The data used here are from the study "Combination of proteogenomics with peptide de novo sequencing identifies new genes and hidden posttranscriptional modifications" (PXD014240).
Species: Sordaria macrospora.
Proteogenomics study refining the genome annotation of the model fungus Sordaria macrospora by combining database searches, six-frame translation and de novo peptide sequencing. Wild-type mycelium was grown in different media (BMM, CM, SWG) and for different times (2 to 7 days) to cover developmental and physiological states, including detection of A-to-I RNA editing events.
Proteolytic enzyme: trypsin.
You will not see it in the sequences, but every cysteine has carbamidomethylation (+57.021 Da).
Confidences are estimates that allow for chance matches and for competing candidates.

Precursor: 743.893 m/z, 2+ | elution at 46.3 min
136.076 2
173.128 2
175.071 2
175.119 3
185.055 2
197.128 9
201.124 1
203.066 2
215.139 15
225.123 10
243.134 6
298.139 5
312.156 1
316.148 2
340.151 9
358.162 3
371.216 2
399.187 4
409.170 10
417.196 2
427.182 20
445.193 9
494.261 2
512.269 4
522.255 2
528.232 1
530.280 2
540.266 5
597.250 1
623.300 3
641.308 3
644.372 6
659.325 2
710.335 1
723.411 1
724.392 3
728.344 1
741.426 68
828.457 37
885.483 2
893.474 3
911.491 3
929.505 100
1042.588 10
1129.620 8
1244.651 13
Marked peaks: y1 +R = 175.119; y6 = 644.372; y7 +P = 741.426; y7 2+ = 371.216; y8 +S = 828.457; y9 +T = 929.505; y10 +I = 1042.588; y11 +S = 1129.620; y12 +D = 1244.651; b2 +EI = 243.134; b3 +D = 358.162; b4 +S = 445.193; b6 +IT = 659.325; y7-H2O = 723.411; y7-NH3 = 724.392; y9-H2O = 911.491; b2-H2O = 225.123; b3-H2O = 340.151; b4-H2O = 427.182; b5-H2O = 540.266; b6-H2O = 641.308; b7-H2O = 728.344; a2 = 215.139; a4 = 417.196; int SI-CO = 173.128; int DS-CO = 175.071; int DS-H2O = 185.055; int SI = 201.124; int DS = 203.066; int IDS-H2O = 298.139; int IDS = 316.148
Match: EIDSITSPPATSLR (99%)
PTMs: none | Elemental formula: C63H107N17O24 | Backbone bonds with an ion: 8 of 13 | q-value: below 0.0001 | Organism: Sordaria macrospora | Order taken from the database: E1-I2, P9-L13